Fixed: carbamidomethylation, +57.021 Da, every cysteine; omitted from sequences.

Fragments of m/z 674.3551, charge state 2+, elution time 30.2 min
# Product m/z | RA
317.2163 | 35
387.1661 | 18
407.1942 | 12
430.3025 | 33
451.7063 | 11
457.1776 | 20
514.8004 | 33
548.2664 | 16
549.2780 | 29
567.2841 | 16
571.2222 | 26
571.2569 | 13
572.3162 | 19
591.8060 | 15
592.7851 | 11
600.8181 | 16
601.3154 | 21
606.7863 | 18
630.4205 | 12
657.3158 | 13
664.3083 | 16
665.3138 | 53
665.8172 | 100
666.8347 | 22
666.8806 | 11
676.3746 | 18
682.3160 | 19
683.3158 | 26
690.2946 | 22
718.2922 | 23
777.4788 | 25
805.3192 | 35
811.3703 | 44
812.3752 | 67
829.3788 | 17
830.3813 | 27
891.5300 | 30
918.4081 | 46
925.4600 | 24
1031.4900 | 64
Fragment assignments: y3+ at 317.2163, y4+ at 430.3025, y6+ at 630.4205, y7+ at 777.4788, y8+ at 891.5300, y9++ at 514.8004, y10++ at 572.3162, y11++ at 600.8181, b4+ at 457.1776, b5+ at 571.2222, b6+ at 718.2922, b7+ at 805.3192, b8+ at 918.4081, b9+ at 1031.4900, b11++ at 601.3154, y11-H2O++ at 591.8060, b11-NH3++ at 592.7851, a6+ at 690.2946
Proposed peptide: FGDHNFSILIGK
Probability: 0.99
Molecular formula: C63H94N16O17; Theoretical neutral mass: 1346.6983 Da; Intensity explained: 45%; Cleavages seen: 10 of 11; Observed mass: 1346.696 Da; Order taken from the database: I10-G11

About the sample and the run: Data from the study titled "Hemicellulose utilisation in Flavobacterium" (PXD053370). organism=Flavobacterium sp. F52. Sample details: strain: DSM2064 (UW101); material: whole cells; medium: minimal A medium with xyloglucan. Proteolysis: trypsin. Run on Orbitrap Fusion.